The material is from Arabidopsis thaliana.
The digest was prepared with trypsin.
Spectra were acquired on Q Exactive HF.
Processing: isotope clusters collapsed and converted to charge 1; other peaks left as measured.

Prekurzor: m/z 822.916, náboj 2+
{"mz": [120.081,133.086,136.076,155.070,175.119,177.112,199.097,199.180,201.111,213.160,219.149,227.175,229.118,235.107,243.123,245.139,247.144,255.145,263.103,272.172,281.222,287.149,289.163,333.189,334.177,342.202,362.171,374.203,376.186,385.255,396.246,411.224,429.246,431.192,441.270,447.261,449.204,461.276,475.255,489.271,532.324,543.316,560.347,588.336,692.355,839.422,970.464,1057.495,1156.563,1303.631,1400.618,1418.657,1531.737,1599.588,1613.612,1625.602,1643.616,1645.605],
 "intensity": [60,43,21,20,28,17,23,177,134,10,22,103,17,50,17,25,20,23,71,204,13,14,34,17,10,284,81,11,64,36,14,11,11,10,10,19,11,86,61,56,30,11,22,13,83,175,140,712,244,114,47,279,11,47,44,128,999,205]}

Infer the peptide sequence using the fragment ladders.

Given a precursor m/z of 822.916 and a charge of 2+, the neutral mass equals 1643.817 Da.

y series, read from the C-terminus, beginning at water plus a proton (19.018):
y1 175.119: +156.101 = R
y2 272.172: +97.053 = P
y3 385.255: +113.083 = L/I
y4 532.324: +147.069 = F
y5 692.355: +160.031 = C(+57.02)
y6 839.422: +147.067 = F
y7 970.464: +131.042 = M
y8 1057.495: +87.031 = S
y9 1156.563: +99.068 = V
y10 1303.631: +147.068 = F
y11 1418.657: +115.026 = D
y12 1531.737: +113.080 = L/I
Intact peptide (MH+) less the final y ion: 113.09 = L/I

We read the b series from the N-terminus, starting from a proton (1.007):
b2 227.175: +226.168 = a mass that would fit L/I + L/I
b3 342.202: +115.027 = D
b4 489.271: +147.069 = F
b5 588.336: +99.065 = V

Result: LLDFVSMFC(cam)FIPR, 1643.820 Da (calculated). Caveat: nothing in these steps tells L from I.

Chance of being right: 0.99
Assigned peaks:
m/z 1057.495: y8
m/z 342.202: b3
m/z 1418.657: y11
m/z 1156.563: y9
m/z 272.172: y2
m/z 199.180: a2
m/z 839.422: y6
m/z 970.464: y7
m/z 1303.631: y10
m/z 227.175: b2
m/z 461.276: a4
m/z 692.355: y5
m/z 362.171: internal-DFV
m/z 263.103: internal-DF
m/z 376.186: internal-LDF
m/z 475.255: internal-LDFV
m/z 120.081: F immonium
m/z 489.271: b4
m/z 235.107: internal-DF-CO
m/z 385.255: y3
m/z 532.324: y4
m/z 175.119: y1
m/z 255.145: y2-NH3
m/z 219.149: internal-FV-CO
m/z 560.347: a5
m/z 247.144: internal-FV
m/z 229.118: internal-LD
m/z 588.336: b5
m/z 1531.737: y12
m/z 449.204: internal-DFVS
m/z 334.177: internal-FVS